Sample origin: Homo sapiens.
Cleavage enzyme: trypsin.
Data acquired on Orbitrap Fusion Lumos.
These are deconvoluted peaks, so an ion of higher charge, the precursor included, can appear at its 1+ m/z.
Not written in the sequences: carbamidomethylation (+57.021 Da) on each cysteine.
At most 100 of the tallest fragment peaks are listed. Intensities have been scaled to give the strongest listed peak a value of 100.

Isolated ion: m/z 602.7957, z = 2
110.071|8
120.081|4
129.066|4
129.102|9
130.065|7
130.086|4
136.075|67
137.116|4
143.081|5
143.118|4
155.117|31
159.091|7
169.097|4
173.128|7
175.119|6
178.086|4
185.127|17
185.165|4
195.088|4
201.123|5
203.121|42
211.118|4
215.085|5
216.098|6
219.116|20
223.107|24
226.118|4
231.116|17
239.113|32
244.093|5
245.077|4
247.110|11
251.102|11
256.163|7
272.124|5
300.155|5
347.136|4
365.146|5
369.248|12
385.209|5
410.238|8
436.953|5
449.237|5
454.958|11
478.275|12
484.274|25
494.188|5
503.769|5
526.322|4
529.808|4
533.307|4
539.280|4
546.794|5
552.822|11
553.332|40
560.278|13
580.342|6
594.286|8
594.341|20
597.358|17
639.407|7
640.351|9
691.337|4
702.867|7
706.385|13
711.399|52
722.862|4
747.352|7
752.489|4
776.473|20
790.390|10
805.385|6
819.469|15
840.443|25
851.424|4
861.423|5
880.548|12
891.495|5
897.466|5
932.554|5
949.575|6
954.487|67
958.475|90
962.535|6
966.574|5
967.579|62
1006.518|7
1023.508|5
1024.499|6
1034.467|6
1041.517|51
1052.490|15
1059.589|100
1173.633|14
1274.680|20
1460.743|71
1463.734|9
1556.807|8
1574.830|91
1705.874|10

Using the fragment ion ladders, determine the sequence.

Given a precursor m/z of 602.7957 and a charge of 2+, the neutral mass equals 1203.577 Da.

For the y series, read from the C-terminus and start from water plus a proton (19.018):
y1 185.127: +166.109 = R(+10.01)
y2 256.163: +71.036 = A
y3 369.248: +113.085 = L/I
y4 484.274: +115.026 = D
y5 597.358: +113.084 = L/I
y6 711.399: +114.041 = N
y7 840.443: +129.044 = E
y8 954.487: +114.044 = N
y9 1041.517: +87.030 = S
Subtract the last y ion from the whole peptide (MH+): 163.07 = Y

b series, N-terminal end first, starting from the mass of a proton (1.007):
b2 251.102: +250.095 = possibly S + Y (order not shown)
b3 365.146: +114.044 = N
b4 494.188: +129.042 = E

The sequence assigned to this spectrum is YSNENLDLAR[Label:13C(6)15N(4)], and its computed mass is 1203.576 Da. Caveat: nothing in these steps tells L from I.

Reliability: confident
Annotated peaks: 185.127: y1, 256.163: y2, 369.248: y3, 484.274: y4, 597.358: y5, 711.399: y6, 840.443: y7, 954.487: y8, 1041.517: y9, 251.102: b2, 365.146: b3, 494.188: b4, 1023.508: y9-H2O, 1024.499: y9-NH3, 347.136: b3-H2O, 223.107: a2, 594.286: parent-NH3^2, 300.155: int(DLA), 136.075: imm(Y)